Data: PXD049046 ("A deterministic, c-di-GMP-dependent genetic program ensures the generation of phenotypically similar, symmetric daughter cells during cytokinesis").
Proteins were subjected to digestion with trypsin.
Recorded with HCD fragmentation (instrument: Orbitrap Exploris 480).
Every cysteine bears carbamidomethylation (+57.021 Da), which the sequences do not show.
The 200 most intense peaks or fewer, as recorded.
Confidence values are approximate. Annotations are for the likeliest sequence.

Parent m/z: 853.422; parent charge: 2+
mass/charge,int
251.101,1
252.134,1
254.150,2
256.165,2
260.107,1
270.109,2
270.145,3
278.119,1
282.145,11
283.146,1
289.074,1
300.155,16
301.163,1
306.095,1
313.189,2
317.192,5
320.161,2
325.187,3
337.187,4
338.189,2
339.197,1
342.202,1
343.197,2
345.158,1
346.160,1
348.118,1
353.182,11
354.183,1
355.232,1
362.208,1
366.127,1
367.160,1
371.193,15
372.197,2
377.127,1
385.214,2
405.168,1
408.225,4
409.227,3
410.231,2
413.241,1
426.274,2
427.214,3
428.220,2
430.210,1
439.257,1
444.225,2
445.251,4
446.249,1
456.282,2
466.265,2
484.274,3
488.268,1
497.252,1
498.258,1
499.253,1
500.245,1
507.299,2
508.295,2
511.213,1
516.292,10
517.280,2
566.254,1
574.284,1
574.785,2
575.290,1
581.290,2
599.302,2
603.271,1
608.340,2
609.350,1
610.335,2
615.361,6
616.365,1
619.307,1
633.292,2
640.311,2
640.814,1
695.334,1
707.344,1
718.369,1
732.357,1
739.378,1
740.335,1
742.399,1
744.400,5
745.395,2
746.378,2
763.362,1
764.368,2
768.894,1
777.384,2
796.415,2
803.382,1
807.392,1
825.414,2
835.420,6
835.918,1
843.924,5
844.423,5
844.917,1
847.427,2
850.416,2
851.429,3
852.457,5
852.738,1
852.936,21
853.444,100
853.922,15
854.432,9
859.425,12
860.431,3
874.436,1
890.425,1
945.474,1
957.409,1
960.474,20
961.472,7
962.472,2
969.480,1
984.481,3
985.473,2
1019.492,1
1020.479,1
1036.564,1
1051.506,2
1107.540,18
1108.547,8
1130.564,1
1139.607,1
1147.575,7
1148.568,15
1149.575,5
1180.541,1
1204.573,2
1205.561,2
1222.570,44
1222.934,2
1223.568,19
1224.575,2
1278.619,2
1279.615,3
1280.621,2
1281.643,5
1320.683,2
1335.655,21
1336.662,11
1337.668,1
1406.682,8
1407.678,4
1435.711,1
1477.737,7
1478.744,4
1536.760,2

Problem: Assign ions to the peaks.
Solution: 317.192 (y3 +AAR) | 445.251 (y4 +Q) | 516.292 (y5 +A) | 615.361 (y6 +V) | 744.400 (y7 +E) | 859.425 (y8 +D) | 430.210 (y8^2) | 960.474 (y9 +T) | 1107.540 (y10 +F) | 1222.570 (y11 +D) | 1335.655 (y12 +L) | 1406.682 (y13 +A) | 1477.737 (y14 +A) | 739.378 (y14^2) | 300.155 (b3 +EVA) | 371.193 (b4 +A) | 484.274 (b5 +L) | 599.302 (b6 +D) | 746.378 (b7 +F) | 847.427 (b8 +T) | 1204.573 (y11-18) | 1205.561 (y11-17) | 603.271 (y11-17^2) | 695.334 (y13-17^2) | 282.145 (b3-18) | 353.182 (b4-18) | 466.265 (b5-18) | 581.290 (b6-18) | 343.197 (a4) | 456.282 (a5) | 256.165 (internal AAL) | 355.232 (internal VAAL) | 283.146 (b3-18 M+1) | 354.183 (b4-18 M+1) | 372.197 (b4 M+1) | 616.365 (y6 M+1) | 860.431 (y8 M+1) | 961.472 (y9 M+1) | 962.472 (y9 M+2) | 1108.547 (y10 M+1) | 1223.568 (y11 M+1) | 1224.575 (y11 M+2) | 1336.662 (y12 M+1) | 1337.668 (y12 M+2) | 1407.678 (y13 M+1) | 1478.744 (y14 M+1)

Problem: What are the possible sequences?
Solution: EVAALDFTDEVAQAAR 0.99

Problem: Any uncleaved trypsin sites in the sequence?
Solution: Zero missed sites.

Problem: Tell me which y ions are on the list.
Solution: y3, y4, y5, y6, y7, y8, y9, y10, y11, y12, y13 and y14.

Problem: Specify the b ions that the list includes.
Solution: b3, b4, b5, b6, b7 and b8.